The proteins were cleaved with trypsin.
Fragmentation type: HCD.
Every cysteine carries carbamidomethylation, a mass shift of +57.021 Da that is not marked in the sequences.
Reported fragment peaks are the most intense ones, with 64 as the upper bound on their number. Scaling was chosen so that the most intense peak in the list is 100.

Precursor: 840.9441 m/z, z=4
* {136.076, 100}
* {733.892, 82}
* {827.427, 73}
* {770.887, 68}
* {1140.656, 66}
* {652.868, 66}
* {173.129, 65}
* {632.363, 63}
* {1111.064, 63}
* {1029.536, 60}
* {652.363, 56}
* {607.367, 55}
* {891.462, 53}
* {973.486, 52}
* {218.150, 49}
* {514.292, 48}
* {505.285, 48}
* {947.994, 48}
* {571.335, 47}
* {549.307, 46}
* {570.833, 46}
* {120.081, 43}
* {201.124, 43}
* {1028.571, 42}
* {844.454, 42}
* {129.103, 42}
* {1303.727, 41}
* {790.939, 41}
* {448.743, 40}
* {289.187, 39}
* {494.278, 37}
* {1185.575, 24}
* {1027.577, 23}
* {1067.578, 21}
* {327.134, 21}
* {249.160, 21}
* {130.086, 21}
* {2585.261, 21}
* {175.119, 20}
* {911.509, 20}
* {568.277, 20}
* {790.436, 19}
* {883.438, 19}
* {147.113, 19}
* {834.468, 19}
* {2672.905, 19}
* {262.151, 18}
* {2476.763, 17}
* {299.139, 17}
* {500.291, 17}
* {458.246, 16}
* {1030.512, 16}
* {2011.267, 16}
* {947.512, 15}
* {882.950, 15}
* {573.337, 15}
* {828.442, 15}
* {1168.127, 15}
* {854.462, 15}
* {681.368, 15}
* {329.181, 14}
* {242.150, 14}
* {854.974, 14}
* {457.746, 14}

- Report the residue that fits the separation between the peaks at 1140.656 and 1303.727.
  The separation is 163.071, consistent with tyrosine (Y) at residue mass 163.063.

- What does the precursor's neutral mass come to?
  3359.747 Da, which is the difference m/z − 1.00728 multiplied by 4.

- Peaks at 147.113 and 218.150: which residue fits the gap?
  Delta = 71.037; match: alanine (A) (residue mass 71.037).

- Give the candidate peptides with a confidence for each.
  VRTHLYGSLLYYLQIAQRPDEPDTLEAAK (prob. 99%)

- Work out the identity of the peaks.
  m/z 147.113: y1+
m/z 218.150: y2+
m/z 289.187: y3+
m/z 632.363: y6+
m/z 844.454: y8+
m/z 973.486: y9+
m/z 1185.575: y11+
m/z 770.887: y14++
m/z 827.427: y15++
m/z 891.462: y16++
m/z 947.994: y17++
m/z 1029.536: y18++
m/z 1111.064: y19++
m/z 494.278: b4+
m/z 607.367: b5+
m/z 457.746: b8++
m/z 1027.577: b9+
m/z 514.292: b9++
m/z 1140.656: b10+
m/z 570.833: b10++
m/z 1303.727: b11+
m/z 652.363: b11++
m/z 733.892: b12++
m/z 790.436: b13++
m/z 854.462: b14++
m/z 129.103: y1-H2O+
m/z 130.086: y1-NH3+
m/z 201.124: y2-NH3+
m/z 882.950: y16-NH3++
m/z 120.081: b2-NH3++
m/z 448.743: b8-H2O++
m/z 505.285: b9-H2O++
m/z 242.150: LQ internal
m/z 299.139: YY-CO internal
m/z 327.134: YY internal
m/z 568.277: YYLQ internal
m/z 136.076: imm Y
m/z 571.335: b10++ isotope
m/z 652.868: b11++ isotope

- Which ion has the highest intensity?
  m/z 136.076: imm Y, the immonium ion of tyrosine.